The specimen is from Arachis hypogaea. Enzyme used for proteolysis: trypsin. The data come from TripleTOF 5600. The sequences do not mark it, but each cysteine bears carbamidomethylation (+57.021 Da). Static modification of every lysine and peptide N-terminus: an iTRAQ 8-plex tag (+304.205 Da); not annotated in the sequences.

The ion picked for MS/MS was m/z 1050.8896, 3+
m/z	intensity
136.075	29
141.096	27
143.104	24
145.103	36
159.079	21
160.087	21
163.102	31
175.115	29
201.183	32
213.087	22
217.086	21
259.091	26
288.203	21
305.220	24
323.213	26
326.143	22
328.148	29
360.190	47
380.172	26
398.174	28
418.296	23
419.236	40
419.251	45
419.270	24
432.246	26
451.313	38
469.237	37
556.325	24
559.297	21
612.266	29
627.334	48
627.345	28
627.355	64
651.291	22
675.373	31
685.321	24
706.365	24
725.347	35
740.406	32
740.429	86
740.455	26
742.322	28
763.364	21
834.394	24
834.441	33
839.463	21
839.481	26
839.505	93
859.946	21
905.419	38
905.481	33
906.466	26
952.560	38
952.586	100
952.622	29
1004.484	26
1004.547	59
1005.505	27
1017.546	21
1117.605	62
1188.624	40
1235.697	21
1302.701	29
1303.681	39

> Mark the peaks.
* 175.115 = y1 +R
* 559.297 = y6
* 706.365 = y7 +F
* 1004.547 = y11
* 1117.605 = y12 +L
* 1302.701 = y14 +NA
* 419.251 = b1 +N
* 556.325 = b2 +H
* 627.355 = b3 +A
* 740.429 = b4 +I
* 839.505 = b5 +V
* 952.586 = b6 +L
* 1235.697 = b9 +PDA
* 675.373 = b10^2 +N
* 1017.546 = b17^2
* 859.946 = b14-17^2
* 612.266 = int. PDANVD

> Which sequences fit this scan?
1. NHAIVLPDANVDATLNALVAAGFGAAGQR (confidence 0.99)

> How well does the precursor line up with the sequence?
theoretical_mz=1050.9036; error=-13.3 ppm.

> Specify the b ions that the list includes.
b1, b2, b3, b4, b5, b6, b9, b10 and b17.

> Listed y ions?
y1, y6, y7, y11, y12 and y14.

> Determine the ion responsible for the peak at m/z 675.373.
The peak at m/z 675.373 is b10^2: the first 10 residues (NHAIVLPDAN), charge 2+.